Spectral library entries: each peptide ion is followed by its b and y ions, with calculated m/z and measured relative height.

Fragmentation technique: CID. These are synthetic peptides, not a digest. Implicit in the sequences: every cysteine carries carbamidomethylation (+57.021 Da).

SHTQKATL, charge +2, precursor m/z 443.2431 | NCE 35
225.098; 83 = b2
233.150; 19 = y2
291.653; 2 = b5²⁺
304.187; 4 = y3
326.146; 15 = b3
327.172; 4 = b6²⁺
331.198; 2 = y6²⁺
377.696; 63 = b7²⁺
399.727; 13 = y7²⁺
432.282; 7 = y4
454.204; 2 = b4
560.340; 21 = y5
582.299; 8 = b5
653.337; 14 = b6
661.388; 100 = y6
754.384; 6 = b7

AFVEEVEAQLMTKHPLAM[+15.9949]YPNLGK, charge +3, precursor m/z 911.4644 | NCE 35
317.218; 3 = y3
318.181; 7 = b3
419.710; 7 = y7²⁺
431.261; 7 = y4
447.224; 7 = b4
511.771; 7 = y9²⁺
528.314; 28 = y5
560.297; 41 = y10²⁺
576.266; 21 = b5
628.826; 10 = y11²⁺
675.335; 17 = b6
691.377; 17 = y6
692.874; 17 = y12²⁺
738.874; 7 = b13²⁺
743.398; 24 = y13²⁺
804.377; 17 = b7
807.403; 31 = b14²⁺
808.918; 24 = y14²⁺
838.413; 38 = y7
855.930; 21 = b15²⁺
865.460; 45 = y15²⁺
875.415; 31 = b8
929.489; 10 = y16²⁺
947.990; 10 = b17²⁺
965.008; 38 = y17²⁺
1003.473; 14 = b9
1021.508; 38 = b18²⁺
1022.534; 34 = y9
1029.529; 100 = y18²⁺
1079.063; 86 = y19²⁺
1103.040; 28 = b19²⁺
1116.557; 24 = b10
1119.587; 90 = y10
1143.585; 45 = y20²⁺
1151.566; 10 = b20²⁺
1208.106; 93 = y21²⁺
1247.598; 21 = b11
1256.646; 10 = y11
1257.640; 59 = y22²⁺
1265.129; 31 = b22²⁺
1293.640; 24 = b23²⁺
1348.645; 14 = b12
1384.741; 3 = y12
1476.740; 3 = b13

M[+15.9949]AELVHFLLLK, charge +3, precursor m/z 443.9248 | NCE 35
317.220; 2 = y5²⁺
349.171; 2 = b6²⁺
373.281; 1 = y3
385.750; 4 = y6²⁺
422.705; 100 = b7²⁺
435.284; 5 = y7²⁺
491.826; 4 = y8²⁺
556.347; 9 = y9²⁺
560.275; 1 = b5
592.331; 7 = b10²⁺
633.433; 3 = y5

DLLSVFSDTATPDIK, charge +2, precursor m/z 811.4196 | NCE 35
260.197; 10 = y2
342.202; 4 = b3
375.224; 2 = y3
429.234; 4 = b4
472.277; 100 = y4
528.303; 6 = b5
573.324; 51 = y5
644.361; 10 = y6
675.371; 9 = b6
697.364; 7 = y13²⁺
745.409; 10 = y7
762.403; 6 = b7
860.436; 16 = y8
877.430; 4 = b8
947.468; 28 = y9
978.478; 8 = b9
1049.515; 17 = b10
1094.536; 65 = y10
1150.563; 72 = b11
1193.605; 9 = y11
1280.637; 14 = y12
1362.642; 3 = b13
1475.726; 9 = b14

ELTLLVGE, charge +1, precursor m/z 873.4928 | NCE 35
417.234; 5 = y4
457.266; 4 = b4
530.318; 3 = y5
570.350; 37 = b5
631.366; 5 = y6
669.418; 100 = b6
726.440; 31 = b7

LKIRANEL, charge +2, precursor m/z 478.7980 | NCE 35
242.186; 15 = b2
261.145; 2 = y2
348.729; 5 = b6²⁺
355.270; 5 = b3
358.208; 2 = y6²⁺
375.187; 1 = y3
413.251; 94 = b7²⁺
422.256; 50 = y7²⁺
446.225; 6 = y4
511.371; 6 = b4
582.409; 3 = b5
602.326; 16 = y5
696.452; 10 = b6
715.410; 100 = y6
825.494; 11 = b7
843.505; 6 = y7

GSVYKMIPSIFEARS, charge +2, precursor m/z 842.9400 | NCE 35
333.188; 3 = y3
407.193; 3 = b4
462.231; 1 = y4
535.287; 3 = b5
609.299; 4 = y5
639.847; 5 = y11²⁺
666.328; 17 = b6
721.379; 6 = y12²⁺
722.383; 2 = y6
779.412; 35 = b7
790.419; 6 = b14²⁺
809.415; 3 = y7
906.468; 100 = y8
1019.552; 29 = y9
1076.581; 2 = b10
1150.593; 38 = y10
1278.688; 7 = y11
1352.692; 2 = b12

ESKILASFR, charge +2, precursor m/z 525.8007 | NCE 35
175.119; 2 = y1
322.187; 5 = y2
345.177; 5 = b3
409.219; 26 = y3
417.763; 28 = y7²⁺
458.261; 15 = b4
461.279; 56 = y8²⁺
480.257; 47 = y4
571.345; 5 = b5
593.341; 100 = y5
642.382; 3 = b6
706.425; 53 = y6
834.520; 3 = y7
876.483; 1 = b8

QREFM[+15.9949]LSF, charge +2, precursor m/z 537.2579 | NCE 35
166.086; 12 = y1
253.118; 26 = y2
285.167; 9 = b2
354.660; 5 = b5²⁺
366.202; 6 = y3
411.202; 13 = b6²⁺
414.210; 4 = b3
454.718; 100 = b7²⁺
513.238; 3 = y4
561.278; 4 = b4
660.306; 1 = y5
708.313; 14 = b5
789.349; 2 = y6
821.397; 32 = b6
908.429; 20 = b7

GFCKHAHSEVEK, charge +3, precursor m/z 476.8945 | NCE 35
147.113; 5 = y1
205.097; 6 = b2
276.155; 2 = y2
315.644; 2 = b5²⁺
351.163; 3 = b6²⁺
365.128; 20 = b3
375.224; 6 = y3
400.201; 15 = y7²⁺
419.693; 15 = b7²⁺
463.208; 3 = b8²⁺
468.730; 26 = y8²⁺
493.223; 2 = b4
504.266; 3 = y4
527.730; 10 = b9²⁺
532.778; 16 = y9²⁺
577.264; 20 = b10²⁺
591.298; 20 = y5
612.793; 100 = y10²⁺
630.282; 1 = b5
641.785; 75 = b11²⁺
701.319; 6 = b6
728.357; 8 = y6
799.394; 3 = y7
936.453; 5 = y8

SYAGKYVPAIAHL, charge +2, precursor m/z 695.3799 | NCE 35
251.103; 10 = b2
269.161; 24 = y2
311.190; 1 = y6²⁺
322.140; 6 = b3
340.198; 18 = y3
360.724; 3 = y7²⁺
379.161; 7 = b4
385.198; 2 = b7²⁺
453.282; 7 = y4
469.243; 3 = b9²⁺
506.303; 6 = y9²⁺
507.256; 12 = b5
524.319; 4 = y5
525.785; 6 = b10²⁺
534.814; 16 = y10²⁺
561.303; 10 = b11²⁺
570.332; 45 = y11²⁺
621.372; 100 = y6
629.833; 99 = b12²⁺
651.864; 17 = y12²⁺
670.320; 30 = b6
720.440; 37 = y7
769.388; 58 = b7
866.441; 5 = b8
883.504; 84 = y8
937.478; 13 = b9
1011.599; 9 = y9
1050.562; 37 = b10
1068.620; 16 = y10
1121.599; 91 = b11
1139.657; 8 = y11

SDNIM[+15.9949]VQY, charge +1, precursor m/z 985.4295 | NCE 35
310.140; 2 = y2
409.208; 2 = y3
430.193; 4 = b4
556.244; 16 = y4
577.229; 38 = b5
669.328; 4 = y5
676.297; 92 = b6
783.371; 3 = y6
804.356; 100 = b7